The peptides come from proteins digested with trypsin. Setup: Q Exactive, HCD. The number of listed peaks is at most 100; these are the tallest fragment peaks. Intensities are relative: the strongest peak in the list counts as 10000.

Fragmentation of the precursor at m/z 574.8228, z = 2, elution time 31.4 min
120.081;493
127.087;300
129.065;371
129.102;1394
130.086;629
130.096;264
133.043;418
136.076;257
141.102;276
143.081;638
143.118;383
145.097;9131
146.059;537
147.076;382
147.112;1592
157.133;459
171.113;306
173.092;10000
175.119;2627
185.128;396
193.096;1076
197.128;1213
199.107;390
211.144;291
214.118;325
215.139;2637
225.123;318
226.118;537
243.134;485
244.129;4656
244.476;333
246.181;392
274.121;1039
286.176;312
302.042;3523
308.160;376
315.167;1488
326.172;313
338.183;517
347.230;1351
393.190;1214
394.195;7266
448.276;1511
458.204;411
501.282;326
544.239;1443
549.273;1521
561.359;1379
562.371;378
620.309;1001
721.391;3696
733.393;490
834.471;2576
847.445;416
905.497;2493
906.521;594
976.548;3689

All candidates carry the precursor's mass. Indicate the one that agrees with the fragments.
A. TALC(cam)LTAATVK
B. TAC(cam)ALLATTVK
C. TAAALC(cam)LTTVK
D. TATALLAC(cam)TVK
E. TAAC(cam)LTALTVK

C fits best.

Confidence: 99%
Assignments:
147.112,y1
246.181,y2
347.230,y3
448.276,y4
561.359,y5
721.391,y6
834.471,y7
976.548,y9
173.092,b2
244.129,b3
315.167,b4
129.102,y1-18
130.086,y1-17
226.118,b3-18
145.097,a2
143.081,internal-AA
157.133,internal-AL-28
185.128,internal-AL
197.128,internal-LT-18
214.118,internal-AAA
215.139,internal-LT
274.121,internal-LC(cam)
133.043,C(cam) immonium